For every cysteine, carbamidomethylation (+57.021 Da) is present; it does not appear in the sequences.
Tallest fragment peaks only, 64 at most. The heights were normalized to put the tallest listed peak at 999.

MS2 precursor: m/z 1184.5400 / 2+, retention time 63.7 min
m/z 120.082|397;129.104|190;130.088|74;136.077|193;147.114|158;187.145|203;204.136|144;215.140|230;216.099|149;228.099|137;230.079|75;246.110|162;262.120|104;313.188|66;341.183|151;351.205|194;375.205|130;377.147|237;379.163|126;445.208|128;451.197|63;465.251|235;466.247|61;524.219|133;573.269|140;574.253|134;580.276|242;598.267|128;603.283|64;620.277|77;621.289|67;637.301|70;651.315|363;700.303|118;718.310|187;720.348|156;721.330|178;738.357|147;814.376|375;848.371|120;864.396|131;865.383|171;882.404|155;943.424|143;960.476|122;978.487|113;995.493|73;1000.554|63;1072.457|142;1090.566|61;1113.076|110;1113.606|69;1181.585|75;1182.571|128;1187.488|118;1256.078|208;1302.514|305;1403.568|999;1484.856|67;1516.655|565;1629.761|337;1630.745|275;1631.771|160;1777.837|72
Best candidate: TIFDNFLITDDEEYADNFGK via the M+1 peak
Confidence: 90%
Calculated mass: 2366.0590 Da; Explained intensity: 61%; Taxon: Homo sapiens; Observed mass: 2367.065 Da (M+1 peak); Residues whose order the peaks leave open: T1-I2, F3-F6
Peak annotations:
  1403.57 y12
  1516.66 y13
  120.08 imm(F)
  814.38 y7
  651.32 y6
  1302.51 y11
  580.28 y5
  377.15 int. FDN
  465.25 y4
  215.14 b2
  187.15 a2
  351.21 y3
  136.08 imm(Y)
  129.10 y1-H2O
  721.33 b6-NH3
  147.11 y1
  720.35 b6-H2O
  738.36 b6
  204.14 y2
  943.42 y8
  1072.46 y9
  573.27 b5-H2O
  574.25 b5-NH3
  524.22 int. FDNF
  375.21 int. NFL
  1187.49 y10
  262.12 int. NF
  230.08 int. DN
  130.09 y1-NH3

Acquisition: Sample origin: Homo sapiens. Method used for fragmentation: HCD.